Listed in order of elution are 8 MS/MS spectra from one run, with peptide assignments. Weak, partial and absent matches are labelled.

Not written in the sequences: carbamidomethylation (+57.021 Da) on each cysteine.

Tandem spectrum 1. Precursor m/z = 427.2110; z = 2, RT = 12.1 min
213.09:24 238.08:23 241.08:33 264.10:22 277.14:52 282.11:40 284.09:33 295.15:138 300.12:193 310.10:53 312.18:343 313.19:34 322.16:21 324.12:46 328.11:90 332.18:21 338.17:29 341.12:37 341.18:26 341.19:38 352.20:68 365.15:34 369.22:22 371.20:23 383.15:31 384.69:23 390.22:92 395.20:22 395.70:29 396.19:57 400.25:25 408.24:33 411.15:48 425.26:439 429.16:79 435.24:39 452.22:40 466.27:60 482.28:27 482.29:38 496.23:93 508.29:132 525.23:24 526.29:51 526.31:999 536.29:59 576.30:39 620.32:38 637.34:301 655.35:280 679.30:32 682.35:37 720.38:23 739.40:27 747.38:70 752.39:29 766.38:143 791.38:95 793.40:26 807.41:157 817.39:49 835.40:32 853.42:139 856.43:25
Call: DT[Dehydrated]ETLHR
ID confidence: low, 60%
Next best: DTE[Dehydrated]TLHR, very low, 20%; D[Dehydrated]TETLHR, very low, 10%
Neutral mass: 852.407 Da
Peak annotations (top candidate): 213.09 int(T[Dehydrated]E), 295.15 y2-NH3, 300.12 a3, 310.10 b3-H2O, 312.18 y2, 328.11 b3, 352.20 int(TLH), 408.24 y3-NH3, 411.15 b4-H2O, 425.26 y3, 429.16 b4, 526.31 y4, 637.34 y5-H2O, 655.35 y5, 679.30 b6, 720.38 y6-H2O

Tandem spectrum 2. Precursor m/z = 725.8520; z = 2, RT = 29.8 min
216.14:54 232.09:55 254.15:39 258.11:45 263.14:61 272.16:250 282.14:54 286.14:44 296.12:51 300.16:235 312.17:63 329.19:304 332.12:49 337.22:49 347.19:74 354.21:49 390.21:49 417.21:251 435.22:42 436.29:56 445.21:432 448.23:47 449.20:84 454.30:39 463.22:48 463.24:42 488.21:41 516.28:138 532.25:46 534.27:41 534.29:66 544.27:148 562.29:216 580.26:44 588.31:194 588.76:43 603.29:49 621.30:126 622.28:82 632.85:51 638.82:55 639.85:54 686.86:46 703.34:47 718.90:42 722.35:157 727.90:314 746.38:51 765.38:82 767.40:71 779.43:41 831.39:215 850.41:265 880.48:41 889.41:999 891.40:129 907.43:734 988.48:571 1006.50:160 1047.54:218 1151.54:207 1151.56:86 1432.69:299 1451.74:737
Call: no reliable match
Neutral mass: 1449.689 Da

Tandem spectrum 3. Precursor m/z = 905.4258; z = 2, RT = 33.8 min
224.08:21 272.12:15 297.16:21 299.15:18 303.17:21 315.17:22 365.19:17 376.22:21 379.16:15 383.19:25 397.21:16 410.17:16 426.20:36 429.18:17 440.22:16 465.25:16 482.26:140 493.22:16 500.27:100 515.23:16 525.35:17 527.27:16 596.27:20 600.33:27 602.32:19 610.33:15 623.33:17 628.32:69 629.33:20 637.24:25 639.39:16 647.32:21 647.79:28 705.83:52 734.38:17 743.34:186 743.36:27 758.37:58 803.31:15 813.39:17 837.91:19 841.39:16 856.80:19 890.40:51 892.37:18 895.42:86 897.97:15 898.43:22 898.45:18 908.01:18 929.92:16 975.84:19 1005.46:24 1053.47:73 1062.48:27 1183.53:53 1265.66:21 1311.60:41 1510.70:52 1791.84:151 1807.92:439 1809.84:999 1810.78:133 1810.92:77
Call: EGLTVQEYFN[Deamidated]STHGAR
ID confidence: fairly high, 90%
Neutral mass: 1808.837 Da; Order taken from the database: E1-L3, T4-V5, Q6-E7, S11-H13, G14-R16
Peak annotations: 303.17 y3, 383.19 b4-H2O, 482.26 b5-H2O, 500.27 b5, 610.33 b6-H2O, 628.32 y6, 743.34 y7, 890.40 y8, 1053.47 y9, 1510.70 y13, 1809.84 prec

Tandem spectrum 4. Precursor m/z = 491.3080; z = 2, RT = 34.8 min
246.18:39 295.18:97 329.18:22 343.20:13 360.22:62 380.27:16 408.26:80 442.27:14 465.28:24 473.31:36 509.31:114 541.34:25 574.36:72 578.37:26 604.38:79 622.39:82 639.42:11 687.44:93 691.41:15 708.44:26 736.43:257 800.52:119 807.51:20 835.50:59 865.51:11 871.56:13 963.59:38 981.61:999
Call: not identified
Neutral mass: 980.601 Da

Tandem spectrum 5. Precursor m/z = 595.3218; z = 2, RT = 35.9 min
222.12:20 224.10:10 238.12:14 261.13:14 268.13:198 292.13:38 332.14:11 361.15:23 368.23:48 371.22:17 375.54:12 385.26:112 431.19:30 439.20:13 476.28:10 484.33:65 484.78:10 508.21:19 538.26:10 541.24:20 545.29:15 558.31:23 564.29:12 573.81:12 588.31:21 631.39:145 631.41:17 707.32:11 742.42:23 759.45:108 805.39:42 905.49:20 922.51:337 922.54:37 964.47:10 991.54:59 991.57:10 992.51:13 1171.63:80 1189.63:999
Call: TPS[Dehydrated]YQFVPIR
ID confidence: low, 60%
Next best: T[Dehydrated]PSYQFVPIR, very low, 30%
Neutral mass: 1188.629 Da
Peak annotations (top candidate): 268.13 b3, 292.13 int(YQ), 361.15 int(S[Dehydrated]YQ), 368.23 y3-NH3, 385.26 y3, 431.19 b4, 439.20 int(YQF), 484.33 y4, 541.24 b5-H2O, 631.39 y5, 742.42 y6-NH3, 759.45 y6, 805.39 b7, 905.49 y7-NH3, 922.51 y7, 991.54 y8, 1189.63 prec

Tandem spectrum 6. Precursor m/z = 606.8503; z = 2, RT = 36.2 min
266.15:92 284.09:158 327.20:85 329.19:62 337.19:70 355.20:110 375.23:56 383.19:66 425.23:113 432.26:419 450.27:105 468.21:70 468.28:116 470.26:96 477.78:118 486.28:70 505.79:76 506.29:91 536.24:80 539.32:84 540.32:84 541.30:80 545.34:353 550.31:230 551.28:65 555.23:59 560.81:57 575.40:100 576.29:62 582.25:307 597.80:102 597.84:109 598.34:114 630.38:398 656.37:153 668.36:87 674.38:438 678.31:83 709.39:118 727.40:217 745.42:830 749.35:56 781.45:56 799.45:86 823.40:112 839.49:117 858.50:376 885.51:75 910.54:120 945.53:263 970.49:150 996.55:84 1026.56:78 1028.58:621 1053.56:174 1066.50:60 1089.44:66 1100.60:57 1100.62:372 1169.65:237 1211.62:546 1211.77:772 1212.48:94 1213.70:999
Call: LAT[Dehydrated]SLAELGVTR
ID confidence: fairly high, 90%
Neutral mass: 1211.686 Da; Order taken from the database: V10-R12
Peak annotations: 327.20 a4, 329.19 y6-NH3++, 337.19 b4-H2O, 355.20 b4, 375.23 y3, 432.26 y4, 450.27 b5-H2O, 468.28 b5, 505.79 y10-H2O++, 506.29 y10-NH3++, 539.32 b6, 541.30 y11-H2O++, 545.34 y5, 550.31 y11++, 597.84 prec-H2O++, 598.34 prec-NH3++, 656.37 y6-H2O, 668.36 b7, 674.38 y6, 727.40 y7-H2O, 745.42 y7, 781.45 b8, 858.50 y8, 945.53 y9, 1028.58 y10

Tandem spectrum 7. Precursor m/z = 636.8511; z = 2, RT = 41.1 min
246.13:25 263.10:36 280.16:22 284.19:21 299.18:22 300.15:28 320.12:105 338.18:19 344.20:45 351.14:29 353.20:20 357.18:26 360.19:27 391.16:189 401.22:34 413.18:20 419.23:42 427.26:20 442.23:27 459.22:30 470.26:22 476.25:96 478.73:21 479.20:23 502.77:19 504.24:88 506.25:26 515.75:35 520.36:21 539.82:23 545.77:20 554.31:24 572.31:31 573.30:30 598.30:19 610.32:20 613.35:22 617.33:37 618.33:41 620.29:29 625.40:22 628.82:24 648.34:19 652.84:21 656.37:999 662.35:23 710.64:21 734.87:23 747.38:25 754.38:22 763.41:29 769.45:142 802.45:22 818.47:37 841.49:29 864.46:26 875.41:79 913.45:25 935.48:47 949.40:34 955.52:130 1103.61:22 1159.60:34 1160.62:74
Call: IGFDAIPEALAR
ID confidence: low, 50%
Neutral mass: 1271.688 Da
Peak annotations: 300.15 int(DAI), 320.12 int(GFD), 391.16 int(GFDA), 476.25 a5, 504.24 b5, 617.33 b6, 656.37 y6, 769.45 y7, 955.52 y9, 1159.60 y11

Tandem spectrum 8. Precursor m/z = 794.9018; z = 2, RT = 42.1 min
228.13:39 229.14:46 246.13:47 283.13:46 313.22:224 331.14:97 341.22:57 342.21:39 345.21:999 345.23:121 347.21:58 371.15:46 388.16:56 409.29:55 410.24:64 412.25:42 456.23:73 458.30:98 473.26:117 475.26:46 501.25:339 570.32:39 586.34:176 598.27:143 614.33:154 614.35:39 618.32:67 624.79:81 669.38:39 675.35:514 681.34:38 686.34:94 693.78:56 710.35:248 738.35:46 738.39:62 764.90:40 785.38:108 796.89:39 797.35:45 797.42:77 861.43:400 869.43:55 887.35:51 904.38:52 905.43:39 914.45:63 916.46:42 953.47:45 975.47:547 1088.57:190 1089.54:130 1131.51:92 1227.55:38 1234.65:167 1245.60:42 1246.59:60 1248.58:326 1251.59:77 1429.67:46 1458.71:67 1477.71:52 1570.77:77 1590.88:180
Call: LGGICLNWGCIPTK
ID confidence: high, 99%
Neutral mass: 1587.789 Da; Order taken from the database: P12-K14
Peak annotations: 228.13 b3, 313.22 a4, 331.14 int(GIC), 341.22 b4, 345.21 y3, 388.16 int(CLN), 458.30 y4, 501.25 b5, 586.34 a6, 614.33 b6, 618.32 y5, 624.79 y10++, 675.35 y6, 681.34 y11++, 738.35 y13++, 861.43 y7, 914.45 b8, 953.47 b9-H2O, 975.47 y8, 1088.57 y9, 1131.51 b10, 1227.55 b11-NH3, 1248.58 y10, 1458.71 y13-NH3

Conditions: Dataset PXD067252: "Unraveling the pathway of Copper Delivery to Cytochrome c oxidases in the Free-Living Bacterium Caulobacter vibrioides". Source organism: Caulobacter vibrioides NA1000. Conditions of this sample: strain: NA1000; material: whole cells. Protease for the digest: trypsin. The experiment used timsTOF Pro as its mass spectrometer.